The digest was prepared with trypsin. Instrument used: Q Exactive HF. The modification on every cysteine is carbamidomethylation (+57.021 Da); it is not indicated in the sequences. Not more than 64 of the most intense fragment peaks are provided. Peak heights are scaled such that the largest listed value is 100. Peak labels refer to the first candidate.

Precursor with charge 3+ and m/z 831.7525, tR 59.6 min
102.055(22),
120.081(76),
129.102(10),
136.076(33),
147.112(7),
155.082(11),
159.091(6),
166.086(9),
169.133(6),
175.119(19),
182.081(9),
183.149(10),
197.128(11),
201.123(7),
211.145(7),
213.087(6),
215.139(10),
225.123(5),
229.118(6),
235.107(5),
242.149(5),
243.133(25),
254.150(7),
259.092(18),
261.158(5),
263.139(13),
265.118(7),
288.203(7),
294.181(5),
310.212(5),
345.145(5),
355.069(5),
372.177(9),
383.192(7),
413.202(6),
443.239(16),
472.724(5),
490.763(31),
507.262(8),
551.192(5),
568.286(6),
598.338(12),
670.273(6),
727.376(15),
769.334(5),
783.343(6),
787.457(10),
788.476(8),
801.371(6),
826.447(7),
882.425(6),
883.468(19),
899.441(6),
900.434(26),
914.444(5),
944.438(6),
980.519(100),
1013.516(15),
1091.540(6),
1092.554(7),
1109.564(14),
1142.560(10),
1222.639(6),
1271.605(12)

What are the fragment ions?
175.12 -> y1 +R, 288.20 -> y2 +I, 598.34 -> y4 +YF, 727.38 -> y5 +E, 826.45 -> y6 +V, 883.47 -> y7 +G, 980.52 -> y8 +P, 490.76 -> y8^2, 1109.56 -> y9 +E, 1222.64 -> y10 +L, 197.13 -> b2 +VP, 254.15 -> b3 +G, 900.43 -> b9, 1013.52 -> b10 +I, 1142.56 -> b11 +Q(+0.98), 1271.61 -> b12 +E, 1091.54 -> y9-18, 769.33 -> b8-18, 882.43 -> b9-18, 169.13 -> a2, 155.08 -> int PG, 201.12 -> int VE-28, 215.14 -> int TI, 229.12 -> int VE, 243.13 -> int IQ(+0.98), 259.09 -> int Q(+0.98)E, 261.16 -> int FI, 372.18 -> int IQ(+0.98)E, 383.19 -> int EPGV, 102.06 -> imm(E), 120.08 -> imm(F), 136.08 -> imm(Y)

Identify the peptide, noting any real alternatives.
VPGDQ(+0.98)TSTIIQ(+0.98)ELEPGVEYFIR
Probability correct: 90%
Also possible: none